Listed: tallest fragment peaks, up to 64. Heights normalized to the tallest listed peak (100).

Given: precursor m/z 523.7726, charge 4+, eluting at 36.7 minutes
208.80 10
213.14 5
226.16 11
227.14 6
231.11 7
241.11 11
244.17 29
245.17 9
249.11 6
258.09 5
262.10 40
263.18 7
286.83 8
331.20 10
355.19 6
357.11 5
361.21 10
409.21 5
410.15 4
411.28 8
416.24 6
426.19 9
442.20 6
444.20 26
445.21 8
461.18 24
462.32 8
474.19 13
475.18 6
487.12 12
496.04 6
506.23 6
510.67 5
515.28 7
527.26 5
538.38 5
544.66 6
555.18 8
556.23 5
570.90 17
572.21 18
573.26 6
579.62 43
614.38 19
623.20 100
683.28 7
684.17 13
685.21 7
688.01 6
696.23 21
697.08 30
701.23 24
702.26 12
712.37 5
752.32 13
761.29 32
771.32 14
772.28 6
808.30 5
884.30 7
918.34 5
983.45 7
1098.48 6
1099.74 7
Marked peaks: 226.16 = b2-18 | 244.17 = b2 | 262.10 = y2 | 331.20 = b3 | 361.21 = y3 | 426.19 = b4-18 | 444.20 = b4 | 445.21 = b4 iso1 | 474.19 = y4 | 475.18 = y4 iso1 | 487.12 = y8(2+) | 555.18 = b5-17 | 572.21 = b5 or y5-17 | 579.62 = y10(2+) | 623.20 = y11(2+) | 683.28 = b6-18 | 684.17 = b6-17 or y6-18 | 696.23 = y12(2+) or b12(2+) | 701.23 = b6 | 761.29 = y13(2+) | 918.34 = b8-17
Rank 1: KDSLQEFSNANRLDLVDK (prob. 99%)
Chemical formula: C89H146N26O32; Calculated mass: 2091.0596 Da; Precursor error: +0.8 ppm; Matched intensity: 56%; Bond coverage: 11 of 17; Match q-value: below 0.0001; Protein: Uncharacterized protein YqeY (yqeY, P54464); Protein positions: 62-79

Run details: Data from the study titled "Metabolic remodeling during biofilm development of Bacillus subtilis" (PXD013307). Sample organism: Bacillus subtilis subsp. subtilis NCIB 3610 = ATCC 6051 = DSM 10. Experimental condition: strain: NCIB 3610; material: pellicle biofilm cells; time: 28 h. Cleaved with trypsin. Fragmentation mode: HCD. Fragment masses are of low resolution, good to about 0.5 m/z.